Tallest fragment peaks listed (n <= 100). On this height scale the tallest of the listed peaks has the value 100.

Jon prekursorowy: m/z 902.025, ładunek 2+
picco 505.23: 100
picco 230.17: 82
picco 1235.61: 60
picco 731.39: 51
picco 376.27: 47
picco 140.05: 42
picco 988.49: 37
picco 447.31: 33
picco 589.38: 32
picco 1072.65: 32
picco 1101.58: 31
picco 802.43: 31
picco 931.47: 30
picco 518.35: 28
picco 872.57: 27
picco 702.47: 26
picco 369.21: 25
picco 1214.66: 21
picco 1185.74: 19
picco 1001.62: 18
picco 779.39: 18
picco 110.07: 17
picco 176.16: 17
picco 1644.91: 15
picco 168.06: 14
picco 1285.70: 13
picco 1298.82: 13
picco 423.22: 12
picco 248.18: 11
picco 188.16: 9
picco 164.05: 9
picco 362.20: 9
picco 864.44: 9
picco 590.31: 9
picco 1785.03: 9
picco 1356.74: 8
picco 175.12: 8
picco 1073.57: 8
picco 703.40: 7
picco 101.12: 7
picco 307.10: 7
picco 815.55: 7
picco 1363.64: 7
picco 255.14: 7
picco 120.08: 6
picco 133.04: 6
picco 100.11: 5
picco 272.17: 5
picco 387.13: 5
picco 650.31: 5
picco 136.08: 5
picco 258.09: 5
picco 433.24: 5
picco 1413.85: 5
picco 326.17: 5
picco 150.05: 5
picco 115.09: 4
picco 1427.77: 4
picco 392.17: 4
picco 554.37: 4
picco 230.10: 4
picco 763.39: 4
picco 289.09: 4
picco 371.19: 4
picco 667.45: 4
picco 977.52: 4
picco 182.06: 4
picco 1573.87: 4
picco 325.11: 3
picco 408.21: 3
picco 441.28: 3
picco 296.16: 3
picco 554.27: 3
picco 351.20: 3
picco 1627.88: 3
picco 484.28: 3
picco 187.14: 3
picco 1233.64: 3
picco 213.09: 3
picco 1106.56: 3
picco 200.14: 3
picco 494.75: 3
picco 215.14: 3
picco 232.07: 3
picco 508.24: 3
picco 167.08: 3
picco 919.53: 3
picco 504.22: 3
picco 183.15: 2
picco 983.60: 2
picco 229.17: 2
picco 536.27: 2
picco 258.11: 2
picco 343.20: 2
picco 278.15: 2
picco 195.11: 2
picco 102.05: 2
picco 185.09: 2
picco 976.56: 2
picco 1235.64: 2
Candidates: {"[TMT6plex]-C[Carbamidomethyl]DIIAEGIIAAAK[TMT6plex]": "99%"}
Share of listed intensity explained: 60%
Bonds covered: 12 of 12
Protein match: Succinate--CoA ligase [ADP-forming] subunit beta, mitochondrial (NEMVEDRAFT_v1g208385, A7S8F2)
Residues whose order the peaks leave open: none
Labelled peaks: imm E (102.05); imm C(cam) (133.04); intact tag (230.17); internal-AEG (258.11); a1 (362.20); internal-IAEG (371.19); y1 (376.27); y2 (447.31); b2 (505.23); y3 (518.35); y4 (589.38); a3 (590.31); y5 (702.47); a4 (703.40); b4 (731.39); b5 (802.43); y6 (815.55); y7 (872.57); b6 (931.47); y8-H2O (983.60); b7 (988.49); y8 (1001.62); y9 (1072.65); b8 (1101.58); y10 (1185.74); b9 (1214.66); b10 (1285.70); y11 (1298.82); b11 (1356.74); y12 (1413.85); b12 (1427.77)

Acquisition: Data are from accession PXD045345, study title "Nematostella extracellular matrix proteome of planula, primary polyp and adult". The sample was sourced from Nematostella vectensis. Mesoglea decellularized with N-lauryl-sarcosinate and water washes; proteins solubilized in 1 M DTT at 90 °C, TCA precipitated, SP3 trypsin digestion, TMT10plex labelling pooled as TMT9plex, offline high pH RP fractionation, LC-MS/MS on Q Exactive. Conditions of this sample: material: decellularized mesoglea (extracellular matrix). The proteins were cleaved with trypsin. Measured on Q Exactive.